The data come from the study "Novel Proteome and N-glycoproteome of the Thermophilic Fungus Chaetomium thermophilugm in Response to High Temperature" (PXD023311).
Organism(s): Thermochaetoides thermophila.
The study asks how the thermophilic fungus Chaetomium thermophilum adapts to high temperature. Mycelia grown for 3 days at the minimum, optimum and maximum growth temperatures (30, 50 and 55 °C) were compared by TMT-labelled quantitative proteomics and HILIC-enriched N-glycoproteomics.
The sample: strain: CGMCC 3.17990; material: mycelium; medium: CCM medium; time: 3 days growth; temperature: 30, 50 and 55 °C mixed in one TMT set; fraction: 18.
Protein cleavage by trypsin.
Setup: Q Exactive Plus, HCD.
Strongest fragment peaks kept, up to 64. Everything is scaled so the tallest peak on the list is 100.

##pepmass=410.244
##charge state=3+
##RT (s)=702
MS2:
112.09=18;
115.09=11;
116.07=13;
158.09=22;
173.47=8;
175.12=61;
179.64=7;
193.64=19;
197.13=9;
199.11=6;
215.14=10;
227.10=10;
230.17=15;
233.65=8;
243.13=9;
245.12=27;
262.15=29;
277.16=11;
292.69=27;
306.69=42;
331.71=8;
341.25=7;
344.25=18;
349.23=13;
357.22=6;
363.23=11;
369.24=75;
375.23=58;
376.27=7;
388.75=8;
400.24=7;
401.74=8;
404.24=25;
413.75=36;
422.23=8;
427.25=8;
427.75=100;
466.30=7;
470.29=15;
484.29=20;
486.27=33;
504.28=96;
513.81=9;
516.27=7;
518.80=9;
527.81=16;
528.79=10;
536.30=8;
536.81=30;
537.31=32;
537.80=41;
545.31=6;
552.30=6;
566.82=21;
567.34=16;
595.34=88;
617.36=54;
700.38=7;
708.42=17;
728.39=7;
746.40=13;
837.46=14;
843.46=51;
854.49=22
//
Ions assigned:
- 112.09: R-NH3 immonium
- 158.09: y1-NH3
- 175.12: y1
- 193.64: b1²⁺
- 199.11: int(PE-CO)
- 215.14: int(EI-CO)
- 227.10: int(PE)
- 230.17: cleaved tag
- 233.65: b2-NH3²⁺
- 243.13: int(EI)
- 245.12: y2-NH3
- 262.15: y2
- 306.69: b3²⁺
- 357.22: y3-H2O
- 363.23: b4²⁺
- 375.23: y3
- 404.24: prec-H2O³⁺
- 422.23: y7²⁺
- 427.75: b5²⁺
- 466.30: b2-NH3
- 484.29: b6²⁺
- 486.27: y4-H2O
- 504.28: y4
- 518.80: b7-H2O²⁺
- 527.81: b7²⁺
- 595.34: b3-NH3
- 617.36: y5
- 708.42: b4-NH3
- 728.39: y6-H2O
- 746.40: y6
- 837.46: b5-NH3
- 843.46: y7
- 854.49: b5
Proposed peptide: (tmt)-RPEIEISR
Match probability: 0.99
Mods: a TMT 6/10/11-plex tag on the N-terminus; Theoretical neutral mass: 1227.7138 Da; Share of listed intensity explained: 66%; Bonds covered: 7 of 7; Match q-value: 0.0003; Protein's organism: Chaetomium thermophilum; Order not fixed by the main ion series: none